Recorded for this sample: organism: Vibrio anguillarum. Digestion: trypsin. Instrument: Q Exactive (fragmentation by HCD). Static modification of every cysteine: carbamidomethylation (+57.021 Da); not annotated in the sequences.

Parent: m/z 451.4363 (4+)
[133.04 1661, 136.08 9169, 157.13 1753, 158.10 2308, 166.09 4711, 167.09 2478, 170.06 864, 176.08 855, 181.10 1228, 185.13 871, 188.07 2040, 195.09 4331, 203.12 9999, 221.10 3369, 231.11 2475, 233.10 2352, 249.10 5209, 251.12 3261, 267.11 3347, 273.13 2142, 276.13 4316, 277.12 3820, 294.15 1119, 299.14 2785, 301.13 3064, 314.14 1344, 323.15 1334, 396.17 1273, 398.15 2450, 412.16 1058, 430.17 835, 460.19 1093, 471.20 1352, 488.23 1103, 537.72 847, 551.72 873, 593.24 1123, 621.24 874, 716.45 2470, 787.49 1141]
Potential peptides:
  FMEHYYCFHGHQF (prob. 0.80)
Fragment ions:
166.09 y1 +F
294.15 y2 +Q
488.23 y4 +GH
276.13 y2-H2O
277.12 y2-NH3
471.20 y4-NH3
621.24 y9-NH3++
251.12 a2
323.15 internal-GHQ
398.15 internal-MEH
412.16 internal-EHY-H2O
430.17 internal-EHY
593.24 internal-EHYY
133.04 imm. C(cam)
136.08 imm. Y